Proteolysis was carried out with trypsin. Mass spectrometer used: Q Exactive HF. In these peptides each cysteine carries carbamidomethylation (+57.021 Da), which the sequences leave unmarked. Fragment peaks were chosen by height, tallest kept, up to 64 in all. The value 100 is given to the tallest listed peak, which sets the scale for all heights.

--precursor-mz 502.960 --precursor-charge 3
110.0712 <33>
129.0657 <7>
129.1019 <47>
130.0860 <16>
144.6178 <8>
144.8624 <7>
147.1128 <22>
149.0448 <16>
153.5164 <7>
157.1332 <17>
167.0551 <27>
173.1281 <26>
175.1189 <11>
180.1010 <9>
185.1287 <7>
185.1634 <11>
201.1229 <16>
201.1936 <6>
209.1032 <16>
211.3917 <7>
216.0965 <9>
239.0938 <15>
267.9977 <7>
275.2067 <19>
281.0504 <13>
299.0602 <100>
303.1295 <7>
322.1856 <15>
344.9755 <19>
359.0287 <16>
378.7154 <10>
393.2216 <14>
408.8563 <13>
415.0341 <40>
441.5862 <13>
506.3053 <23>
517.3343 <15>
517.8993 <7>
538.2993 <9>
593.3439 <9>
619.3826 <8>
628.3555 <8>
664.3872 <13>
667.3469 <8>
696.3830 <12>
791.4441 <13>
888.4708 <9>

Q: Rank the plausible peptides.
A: LAHAILDQQLEKK
Conf.: 99%
Alternatives: -

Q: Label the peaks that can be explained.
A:
- H immonium, 110.0712
- y1-H2O, 129.1019
- y1-NH3, 130.0860
- y1, 147.1128
- a2, 157.1332
- b2, 185.1287
- y2, 275.2067
- b3, 322.1856
- y6-NH3++, 378.7154
- b4, 393.2216
- y11+++, 441.5862
- b5, 506.3053
- y4, 517.3343
- y10++, 593.3439
- b6, 619.3826
- y5-NH3, 628.3555
- y7, 888.4708